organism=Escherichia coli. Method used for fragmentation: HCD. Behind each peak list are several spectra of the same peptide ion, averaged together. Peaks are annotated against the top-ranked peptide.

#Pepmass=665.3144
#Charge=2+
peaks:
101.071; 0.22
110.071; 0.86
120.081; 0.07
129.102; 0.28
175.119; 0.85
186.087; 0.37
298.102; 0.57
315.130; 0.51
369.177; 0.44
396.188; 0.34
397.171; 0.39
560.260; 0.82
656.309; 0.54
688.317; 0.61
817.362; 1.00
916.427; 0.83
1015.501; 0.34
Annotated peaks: 817.362 is y_7, 175.119 is y_1, 916.427 is y_8, 560.260 is y_5, 688.317 is y_6, 298.102 is b_3-NH3, 656.309 is precursor-H2O²⁺, 315.130 is b_3, 397.171 is b_4-NH3, 186.087 is b_2, 1015.501 is y_9, 396.188 is b_4-H2O, 101.071 is a_1
ID: QGEVVEQGPC[+57.0215]AR - firm, 99%
Modifications: carbamidomethylation on C10 | Monoisotopic mass: 1328.6143 Da | Bond coverage: 7 of 11 | Organism: Escherichia coli